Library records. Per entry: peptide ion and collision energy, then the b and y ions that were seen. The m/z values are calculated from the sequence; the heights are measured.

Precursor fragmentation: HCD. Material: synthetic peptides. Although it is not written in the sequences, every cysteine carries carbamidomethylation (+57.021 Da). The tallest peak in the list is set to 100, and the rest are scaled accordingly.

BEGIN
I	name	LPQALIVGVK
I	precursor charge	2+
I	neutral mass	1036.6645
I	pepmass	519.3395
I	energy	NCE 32
peak_mz | Rel. Int. | Annotation
147.113 | 8.0 | y1
211.144 | 6.0 | b2
246.181 | 2.0 | y2
303.203 | 7.0 | y3
339.203 | 2.0 | b3
402.271 | 7.0 | y4
410.240 | 6.0 | b4
414.271 | 1.0 | y8(2+)
462.797 | 100.0 | y9(2+)
515.355 | 4.0 | y5
523.324 | 3.0 | b5
628.439 | 7.0 | y6
636.408 | 2.0 | b6
699.476 | 21.0 | y7
792.498 | 1.0 | b8
827.535 | 19.0 | y8
924.588 | 6.0 | y9
END

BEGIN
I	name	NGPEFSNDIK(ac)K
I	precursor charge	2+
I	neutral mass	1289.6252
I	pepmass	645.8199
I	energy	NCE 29
peak_mz | Rel. Int. | Annotation
147.113 | 16.0 | y1
172.072 | 7.0 | b2
269.124 | 8.0 | b3
317.218 | 27.0 | y2
398.167 | 5.0 | b4
430.302 | 10.0 | y3
447.240 | 2.0 | y7(2+)
545.235 | 2.0 | b5
545.329 | 7.0 | y4
560.288 | 100.0 | y9(2+)
588.798 | 21.0 | y10(2+)
659.372 | 17.0 | y5
746.404 | 67.0 | y6
861.337 | 1.0 | b8
893.473 | 63.0 | y7
974.421 | 1.0 | b9
1022.515 | 18.0 | y8
1119.568 | 12.0 | y9
1176.589 | 3.0 | y10
END

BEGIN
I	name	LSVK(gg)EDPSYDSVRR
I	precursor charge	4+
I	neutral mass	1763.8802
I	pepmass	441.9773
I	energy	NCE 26
peak_mz | Rel. Int. | Annotation
175.119 | 2.0 | y1
201.123 | 7.0 | b2
259.164 | 4.0 | y4(2+)
271.668 | 2.0 | b4(2+)
327.170 | 32.0 | y8(3+)
365.512 | 1.0 | y9(3+)
393.703 | 4.0 | b6(2+)
398.209 | 8.0 | y6(2+)
441.725 | 24.0 | y7(2+)
442.230 | 12.0 | b7(2+)
489.239 | 9.0 | y11(3+)
490.251 | 100.0 | y8(2+)
517.320 | 2.0 | y4
522.262 | 15.0 | y12(3+)
542.330 | 3.0 | b4
547.765 | 9.0 | y9(2+)
551.273 | 14.0 | y13(3+)
612.286 | 15.0 | y10(2+)
671.372 | 2.0 | b5
733.355 | 11.0 | y11(2+)
786.399 | 6.0 | b6
END

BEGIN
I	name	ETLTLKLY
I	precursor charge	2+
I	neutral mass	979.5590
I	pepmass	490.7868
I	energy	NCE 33
peak_mz | Rel. Int. | Annotation
182.081 | 76.0 | y1
231.098 | 27.0 | b2
295.165 | 27.0 | y2
319.200 | 5.0 | y5(2+)
344.182 | 3.0 | b3
375.742 | 3.0 | y6(2+)
423.260 | 100.0 | y3
445.229 | 5.0 | b4
536.344 | 53.0 | y4
558.313 | 1.0 | b5
637.392 | 69.0 | y5
750.476 | 24.0 | y6
799.492 | 6.0 | b7
851.524 | 2.0 | y7
END

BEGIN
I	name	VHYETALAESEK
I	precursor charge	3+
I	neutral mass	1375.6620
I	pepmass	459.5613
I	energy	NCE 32
peak_mz | Rel. Int. | Annotation
147.113 | 22.0 | y1
237.135 | 34.0 | b2
265.124 | 2.0 | b4(2+)
276.155 | 10.0 | y2
282.137 | 2.0 | y5(2+)
315.648 | 3.0 | b5(2+)
338.679 | 3.0 | y6(2+)
351.166 | 1.0 | b6(2+)
363.187 | 43.0 | y3
400.198 | 18.0 | b3
492.230 | 32.0 | y4
529.241 | 15.0 | b4
563.267 | 100.0 | y5
630.288 | 17.0 | b5
639.304 | 2.0 | y11(2+)
676.351 | 37.0 | y6
701.325 | 41.0 | b6
747.388 | 6.0 | y7
814.409 | 6.0 | b7
END

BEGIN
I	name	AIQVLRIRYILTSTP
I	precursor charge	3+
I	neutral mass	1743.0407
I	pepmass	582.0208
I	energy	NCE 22
peak_mz | Rel. Int. | Annotation
116.071 | 47.0 | y1
217.118 | 4.0 | y2
613.890 | 1.0 | b10(2+)
670.432 | 3.0 | b11(2+)
720.956 | 6.0 | b12(2+)
764.472 | 15.0 | b13(2+)
780.467 | 1.0 | y13(2+)
814.996 | 100.0 | b14(2+)
END

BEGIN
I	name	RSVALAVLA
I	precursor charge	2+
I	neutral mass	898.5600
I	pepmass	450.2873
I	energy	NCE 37
peak_mz | Rel. Int. | Annotation
203.139 | 21.0 | y2
299.687 | 1.0 | b6(2+)
414.246 | 6.0 | b4
527.330 | 25.0 | b5
598.367 | 100.0 | b6
697.436 | 61.0 | b7
END